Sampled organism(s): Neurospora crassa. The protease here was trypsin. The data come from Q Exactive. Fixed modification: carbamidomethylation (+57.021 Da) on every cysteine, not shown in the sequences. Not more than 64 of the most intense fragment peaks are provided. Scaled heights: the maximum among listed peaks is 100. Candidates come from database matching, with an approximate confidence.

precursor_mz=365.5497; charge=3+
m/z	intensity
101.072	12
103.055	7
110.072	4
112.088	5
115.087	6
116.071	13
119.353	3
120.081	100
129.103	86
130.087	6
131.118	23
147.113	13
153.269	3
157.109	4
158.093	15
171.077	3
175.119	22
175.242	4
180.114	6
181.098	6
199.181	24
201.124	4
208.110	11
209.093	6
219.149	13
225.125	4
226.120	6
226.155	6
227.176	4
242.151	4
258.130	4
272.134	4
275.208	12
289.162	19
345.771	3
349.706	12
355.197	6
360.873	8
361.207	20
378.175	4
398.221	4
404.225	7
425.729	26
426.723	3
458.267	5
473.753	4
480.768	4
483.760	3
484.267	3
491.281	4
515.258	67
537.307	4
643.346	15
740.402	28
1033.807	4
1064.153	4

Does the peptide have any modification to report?
None to report.

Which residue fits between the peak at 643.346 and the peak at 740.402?
Difference 97.056, in line with proline (P) (residue mass 97.053).

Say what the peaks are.
y1: 175.119
y2: 289.162
y4: 515.258
y4 2+: 258.130
y5: 643.346
y6: 740.402
y8 2+: 491.281
b2: 227.176
y1-H2O: 157.109
y1-NH3: 158.093
y2-NH3: 272.134
y7-H2O 2+: 425.729
a2: 199.181
int(KPE): 355.197
imm(Q): 101.072
imm(R-NH3): 112.088

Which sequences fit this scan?
* LLQPKPENR 99%

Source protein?
calcium/calmodulin-dependent protein kinase (camk-1, V5IQT6), residues 258 to 266.